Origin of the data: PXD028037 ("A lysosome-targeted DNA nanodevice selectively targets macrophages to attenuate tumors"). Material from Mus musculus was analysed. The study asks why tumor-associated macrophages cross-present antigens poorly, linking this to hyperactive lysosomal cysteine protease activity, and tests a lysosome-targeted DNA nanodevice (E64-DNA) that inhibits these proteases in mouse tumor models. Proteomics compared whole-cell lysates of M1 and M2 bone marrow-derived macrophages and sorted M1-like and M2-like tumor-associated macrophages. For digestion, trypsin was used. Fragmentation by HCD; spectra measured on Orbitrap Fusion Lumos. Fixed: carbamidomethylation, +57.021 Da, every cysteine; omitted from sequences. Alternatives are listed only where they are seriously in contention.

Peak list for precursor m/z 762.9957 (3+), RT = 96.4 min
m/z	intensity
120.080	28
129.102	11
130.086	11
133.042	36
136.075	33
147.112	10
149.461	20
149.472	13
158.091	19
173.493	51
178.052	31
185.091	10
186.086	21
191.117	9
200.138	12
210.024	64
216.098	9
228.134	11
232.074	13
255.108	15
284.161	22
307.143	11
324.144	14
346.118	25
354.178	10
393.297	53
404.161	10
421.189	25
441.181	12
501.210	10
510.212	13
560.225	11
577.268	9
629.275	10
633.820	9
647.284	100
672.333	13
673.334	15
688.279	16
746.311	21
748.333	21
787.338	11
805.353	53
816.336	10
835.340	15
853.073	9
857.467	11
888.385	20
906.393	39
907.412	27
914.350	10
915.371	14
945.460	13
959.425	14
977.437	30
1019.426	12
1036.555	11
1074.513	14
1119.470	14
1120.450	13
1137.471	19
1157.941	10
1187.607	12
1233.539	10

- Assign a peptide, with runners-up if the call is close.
  1. NACVDQFTTLCATGTPENCK (confidence 99%)

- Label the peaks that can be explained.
  * 120.08 = imm(F)
* 129.10 = y1-H2O
* 130.09 = y1-NH3
* 133.04 = imm(C(cam))
* 147.11 = y1
* 158.09 = a2
* 186.09 = b2
* 232.07 = internal AC
* 307.14 = y2
* 324.14 = y5^2
* 346.12 = b3
* 404.16 = y3-NH3
* 421.19 = y3
* 560.23 = y10-H2O^2
* 629.28 = y5-H2O
* 647.28 = y5
* 688.28 = b6
* 748.33 = y6
* 787.34 = y7-H2O
* 805.35 = y7
* 835.34 = b7
* 888.39 = y8-H2O
* 906.39 = y8
* 959.43 = y9-H2O
* 977.44 = y9
* 1019.43 = b9-H2O
* 1119.47 = y10-H2O
* 1120.45 = y10-NH3
* 1137.47 = y10
* 1233.54 = y11-NH3